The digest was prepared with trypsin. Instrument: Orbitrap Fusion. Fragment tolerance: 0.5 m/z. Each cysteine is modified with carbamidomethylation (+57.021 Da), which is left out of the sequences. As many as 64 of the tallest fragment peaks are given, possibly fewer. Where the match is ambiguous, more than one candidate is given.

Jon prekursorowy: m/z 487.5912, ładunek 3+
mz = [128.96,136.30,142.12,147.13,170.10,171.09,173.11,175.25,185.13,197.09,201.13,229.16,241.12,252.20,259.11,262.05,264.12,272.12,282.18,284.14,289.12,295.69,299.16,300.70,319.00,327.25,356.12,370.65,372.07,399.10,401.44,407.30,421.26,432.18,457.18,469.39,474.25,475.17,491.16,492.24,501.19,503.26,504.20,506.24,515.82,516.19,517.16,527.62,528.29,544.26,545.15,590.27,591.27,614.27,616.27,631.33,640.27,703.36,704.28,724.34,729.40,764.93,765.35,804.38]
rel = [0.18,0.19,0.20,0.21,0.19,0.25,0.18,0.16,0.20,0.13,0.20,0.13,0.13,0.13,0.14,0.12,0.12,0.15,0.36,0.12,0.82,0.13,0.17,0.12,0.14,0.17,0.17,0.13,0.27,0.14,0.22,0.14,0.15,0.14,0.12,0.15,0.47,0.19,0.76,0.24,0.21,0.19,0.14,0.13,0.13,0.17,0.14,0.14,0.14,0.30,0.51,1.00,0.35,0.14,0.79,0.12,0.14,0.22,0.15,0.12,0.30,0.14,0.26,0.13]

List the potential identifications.
TAEELLTIVSDNR
Match confidence: almost certain, 99%
Competing matches: -

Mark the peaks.
289.12 → y2
491.16 → y4
590.27 → y5
703.36 → y6
804.38 → y7
515.82 → y9(2+)
173.11 → b2
544.26 → b5
272.12 → y2-17
284.14 → b3-18
492.24 → y4 isotope
591.27 → y5 isotope

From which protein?
WD-40 repeat (Tery_3206, Q10ZJ8), residues 514 to 526.

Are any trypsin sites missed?
Count: 0.

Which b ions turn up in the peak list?
b2 and b5.